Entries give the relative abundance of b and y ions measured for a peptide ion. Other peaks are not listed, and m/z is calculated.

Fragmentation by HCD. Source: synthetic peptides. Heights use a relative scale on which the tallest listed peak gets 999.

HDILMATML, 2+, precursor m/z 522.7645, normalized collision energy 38
132.102 592 y1
253.093 754 b2
263.142 285 y2
366.177 712 b3
479.261 999 b4
610.302 637 b5
681.339 428 b6
782.387 100 b7

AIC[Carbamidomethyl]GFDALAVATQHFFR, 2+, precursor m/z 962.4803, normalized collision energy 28
175.119 94 y1
185.128 46 b2
322.187 126 y2
345.159 180 b3
402.181 80 b4
469.256 148 y3
538.785 10 y9++
549.249 96 b5
606.315 239 y4
630.846 14 y11++
664.276 212 b6
688.359 61 y12++
734.373 149 y5
735.313 387 b7
761.894 46 y13++
790.404 159 y14++
835.421 390 y6
848.397 220 b8
870.420 732 y15++
906.458 971 y7
919.434 234 b9
926.962 41 y16++
1005.526 672 y8
1018.503 146 b10
1076.564 999 y9
1089.540 60 b11
1189.648 406 y10
1260.685 282 y11
1375.712 301 y12
1455.705 41 b14
1522.780 62 y13
1579.802 148 y14
1602.773 34 b15
1739.832 28 y15
1749.842 25 b16

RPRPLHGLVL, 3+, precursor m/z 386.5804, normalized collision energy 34
132.102 229 y1
231.170 37 y2
254.161 12 b2
310.703 20 b5++
379.233 108 b6++
407.743 999 b7++
410.262 12 b3
464.285 426 b8++
513.820 40 b9++
620.399 12 b5
814.479 27 b7

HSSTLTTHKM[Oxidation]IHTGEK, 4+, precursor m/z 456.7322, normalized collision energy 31
147.113 867 y1
225.098 648 b2
286.145 171 y5++
314.158 122 b6++
333.177 480 y3
366.190 480 y9+++
413.178 864 b4
433.556 182 y11+++
434.225 999 y4
464.235 188 b12+++
471.250 121 y12+++
480.253 554 y8++
516.924 398 b14+++
526.262 660 b5
548.782 878 y9++
559.939 999 b15+++
562.954 157 y15+++
571.283 390 y5
599.306 519 y10++
627.310 177 b6
627.319 177 b11++
649.830 462 y11++
706.372 213 y12++
756.896 410 y13++
831.403 168 y7
959.498 187 y8

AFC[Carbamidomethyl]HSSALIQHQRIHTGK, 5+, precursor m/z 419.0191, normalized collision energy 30
147.113 596 y1
204.134 309 y2
219.113 163 b2
305.182 567 y3
420.246 209 y7++
442.241 208 y4
488.775 999 y8++
552.805 793 y9++
571.648 199 y15+++
609.347 959 y10++
665.889 454 y11++
690.266 184 b6
701.407 407 y12++
744.923 146 y13++
788.439 324 y14++
839.485 179 y7
976.544 178 y8